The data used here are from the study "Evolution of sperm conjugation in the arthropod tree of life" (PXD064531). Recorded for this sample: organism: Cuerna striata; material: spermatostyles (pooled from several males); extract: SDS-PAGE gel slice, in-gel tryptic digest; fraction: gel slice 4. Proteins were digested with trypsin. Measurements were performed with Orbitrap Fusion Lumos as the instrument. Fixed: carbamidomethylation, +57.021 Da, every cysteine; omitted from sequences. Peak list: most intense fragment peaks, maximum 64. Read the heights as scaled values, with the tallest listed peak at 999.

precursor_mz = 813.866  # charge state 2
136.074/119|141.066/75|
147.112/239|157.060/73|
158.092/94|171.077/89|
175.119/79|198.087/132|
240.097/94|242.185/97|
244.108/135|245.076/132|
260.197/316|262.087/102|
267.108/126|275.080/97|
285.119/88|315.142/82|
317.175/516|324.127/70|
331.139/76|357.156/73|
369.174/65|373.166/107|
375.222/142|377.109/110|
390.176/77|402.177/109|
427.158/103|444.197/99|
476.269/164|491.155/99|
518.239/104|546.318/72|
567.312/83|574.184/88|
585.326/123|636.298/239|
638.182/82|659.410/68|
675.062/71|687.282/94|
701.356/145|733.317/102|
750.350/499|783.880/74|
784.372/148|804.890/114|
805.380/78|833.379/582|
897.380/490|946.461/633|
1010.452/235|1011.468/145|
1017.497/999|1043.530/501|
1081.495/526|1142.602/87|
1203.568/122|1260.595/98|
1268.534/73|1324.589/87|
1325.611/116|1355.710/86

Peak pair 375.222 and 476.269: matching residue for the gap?
Taking the difference yields 101.047, in agreement with threonine (T), residue mass 101.048.

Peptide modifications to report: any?
Yes, list oxidation on M9.

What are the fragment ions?
mz,ion
147.112,y1
260.197,y2
375.222,y3
476.269,y4
636.298,y5
750.350,y6
897.380,y7
1010.452,y8
1081.495,y9
1324.589,y11
242.185,y2-H2O
733.317,y6-NH3
833.379,y7-CH4SO
946.461,y8-CH4SO
1017.497,y9-CH4SO
1203.568,y10-CH4SO
1260.595,y11-CH4SO
198.087,b3-H2O
285.119,b4-H2O
315.142,int(GWA)
331.139,int(SGW)
377.109,int(CTD)
402.177,int(SGWA)
491.155,int(NCTD)
518.239,int(WALM(ox))

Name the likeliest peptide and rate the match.
GASSGWALM(ox)NCTDLK
Chance of being right: 99%
Competing matches: n/a

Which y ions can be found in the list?
y1, y2, y3, y4, y5, y6, y7, y8, y9 and y11.

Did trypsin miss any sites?
Zero missed sites.

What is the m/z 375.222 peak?
The ion at m/z 375.222 is y3, corresponding to the last 3 residues (DLK), charge 1+.